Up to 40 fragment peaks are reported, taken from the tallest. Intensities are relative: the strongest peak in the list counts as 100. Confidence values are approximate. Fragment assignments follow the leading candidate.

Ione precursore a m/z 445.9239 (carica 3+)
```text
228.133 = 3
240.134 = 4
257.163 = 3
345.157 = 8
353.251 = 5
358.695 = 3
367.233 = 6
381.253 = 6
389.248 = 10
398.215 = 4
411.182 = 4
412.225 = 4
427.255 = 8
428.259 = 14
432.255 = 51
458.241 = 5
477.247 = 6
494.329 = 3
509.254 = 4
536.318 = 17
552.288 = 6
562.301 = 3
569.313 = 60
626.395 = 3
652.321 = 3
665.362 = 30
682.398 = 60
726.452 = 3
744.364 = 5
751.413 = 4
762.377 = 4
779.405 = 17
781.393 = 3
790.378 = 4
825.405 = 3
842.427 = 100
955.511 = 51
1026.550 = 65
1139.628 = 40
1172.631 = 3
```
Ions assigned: y2-NH3 257.163, internal-ALC[+57.0215] 345.157, a4 353.251, b4 381.253, internal-C[+57.0215]LH 411.182, y4 432.255, internal-LALC[+57.0215] 458.241, b5 494.329, y5-NH3 552.288, y5 569.313, y6-NH3 665.362, y6 682.398, y7-NH3 825.405, y7 842.427, y8 955.511, y9 1026.550, y10 1139.628
Top candidate: PVLALC[+57.0215]LHGTVR
Assignment confidence: firm
Modifications: carbamidomethylation on C6 | Monoisotopic mass: 1334.7493 Da | Mass error: +0.4 ppm | Matched intensity: 79% | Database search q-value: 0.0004 | Source protein: CST complex subunit CTC1 (Ctc1, Q5SUQ9) | Protein positions: 417-428 | Precursor neutral mass: 1334.750 Da | Stretches of unproven order: P1-V2, G9-R12

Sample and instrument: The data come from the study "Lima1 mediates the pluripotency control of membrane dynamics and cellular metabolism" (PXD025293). Sampled organism(s): Mus musculus. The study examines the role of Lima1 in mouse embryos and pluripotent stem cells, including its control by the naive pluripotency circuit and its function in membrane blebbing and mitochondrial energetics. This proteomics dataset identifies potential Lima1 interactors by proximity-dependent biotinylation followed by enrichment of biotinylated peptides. Proximity-biotinylated lysates (1 mg) digested with LysC/trypsin; biotinylated peptides enriched with anti-biotin antibody beads; C18 Stage tips; nanoElute C18 90 min gradient; timsTOF Pro positive mode PASEF. Sample conditions: treatment: proximity-dependent biotinylation of Lima1 interactors; extract: anti-biotin antibody enrichment of biotinylated peptides. Digestion enzyme: trypsin. These spectra were measured on timsTOF Pro. Peaks come from MaxQuant's processed lists, in which most multiply charged fragments are given as 1+.